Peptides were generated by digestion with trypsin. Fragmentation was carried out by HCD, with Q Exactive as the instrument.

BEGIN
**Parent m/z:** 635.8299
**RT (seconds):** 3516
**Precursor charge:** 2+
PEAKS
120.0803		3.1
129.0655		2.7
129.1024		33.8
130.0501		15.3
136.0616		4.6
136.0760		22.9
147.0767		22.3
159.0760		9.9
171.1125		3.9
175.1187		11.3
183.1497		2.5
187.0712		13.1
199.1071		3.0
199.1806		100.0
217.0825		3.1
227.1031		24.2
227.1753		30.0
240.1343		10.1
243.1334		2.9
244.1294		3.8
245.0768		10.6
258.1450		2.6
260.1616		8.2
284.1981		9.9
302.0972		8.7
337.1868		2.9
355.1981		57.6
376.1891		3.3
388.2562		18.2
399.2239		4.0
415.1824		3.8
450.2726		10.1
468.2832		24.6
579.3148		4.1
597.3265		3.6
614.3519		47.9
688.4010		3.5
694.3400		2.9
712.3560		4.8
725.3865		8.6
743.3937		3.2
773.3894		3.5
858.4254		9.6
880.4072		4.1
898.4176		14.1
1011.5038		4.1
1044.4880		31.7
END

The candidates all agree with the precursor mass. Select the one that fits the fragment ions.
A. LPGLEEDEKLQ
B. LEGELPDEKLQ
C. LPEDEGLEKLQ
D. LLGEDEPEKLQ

Which one? D, LLGEDEPEKLQ. Counting the matched b and y ions gives 4 for A, 5 for B, 4 for C and 10 for D.

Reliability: 0.99
Peak assignments:
ion	m/z
a2	199.18
PEK internal	355.20
y5	614.35
y9	1044.49
b2	227.18
PEKL internal	468.28
EP internal	227.10
y1	147.08
y3	388.26
y1-NH3	130.05
GE internal	187.07
ED internal	245.08
EK-H2O internal	240.13
GE-CO internal	159.08
b3	284.20
y7	858.43
GED internal	302.10
y6-H2O	725.39
y2	260.16
b9	1011.50
LG internal	171.11
LGED internal	415.18
y5-NH3	597.33
y6	743.39
ED-CO internal	217.08
EP-CO internal	199.11
PEK-H2O internal	337.19
y2-NH3	243.13
y1-H2O	129.07
EK internal	258.15